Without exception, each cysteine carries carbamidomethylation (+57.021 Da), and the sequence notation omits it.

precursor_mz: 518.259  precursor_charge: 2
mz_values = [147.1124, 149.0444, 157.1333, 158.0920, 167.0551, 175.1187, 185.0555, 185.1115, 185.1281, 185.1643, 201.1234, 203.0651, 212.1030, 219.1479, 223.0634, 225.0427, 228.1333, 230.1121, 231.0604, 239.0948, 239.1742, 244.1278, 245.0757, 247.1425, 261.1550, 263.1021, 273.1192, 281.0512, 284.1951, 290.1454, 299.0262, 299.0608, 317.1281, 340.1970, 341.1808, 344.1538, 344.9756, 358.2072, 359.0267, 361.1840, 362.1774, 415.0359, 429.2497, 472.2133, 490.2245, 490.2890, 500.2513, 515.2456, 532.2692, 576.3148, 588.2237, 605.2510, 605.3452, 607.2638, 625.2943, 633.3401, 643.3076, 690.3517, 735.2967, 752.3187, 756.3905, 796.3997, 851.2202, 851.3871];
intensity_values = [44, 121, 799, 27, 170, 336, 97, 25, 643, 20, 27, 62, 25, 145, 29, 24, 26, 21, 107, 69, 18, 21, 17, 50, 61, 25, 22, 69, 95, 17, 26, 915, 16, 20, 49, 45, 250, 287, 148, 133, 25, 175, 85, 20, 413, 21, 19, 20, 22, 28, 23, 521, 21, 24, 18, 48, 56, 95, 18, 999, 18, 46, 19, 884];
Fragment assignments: a2 (157.13), y1-NH3 (158.09), y1 (175.12), b2 (185.13), int(VF-CO) (219.15), int(DE) (245.08), int(VF) (247.14), int(FD) (263.10), y2-NH3 (273.12), b3 (284.20), y2 (290.15), y3-NH3 (344.15), y3 (361.18), y4-H2O (472.21), y4 (490.22), y5-NH3 (588.22), y5 (605.25), y6-NH3 (735.30), y6 (752.32), y7 (851.39)
Potential peptides:
1. AIVFDEADR: confident, 99%
PTMs: none
Molecular formula: C45H70N12O16
Intensity explained: 60%
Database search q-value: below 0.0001
Stretches of unproven order: A1-I2

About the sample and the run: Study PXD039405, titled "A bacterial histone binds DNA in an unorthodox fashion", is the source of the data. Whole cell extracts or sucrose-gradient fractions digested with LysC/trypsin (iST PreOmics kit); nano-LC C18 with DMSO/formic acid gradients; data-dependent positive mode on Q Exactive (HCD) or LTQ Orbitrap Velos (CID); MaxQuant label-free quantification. The sample: organism: Bdellovibrio bacteriovorus; material: cells; extract: whole cell extract; method: Q Exactive, HCD, 120 min gradient. Enzyme: trypsin. Fragmented using HCD.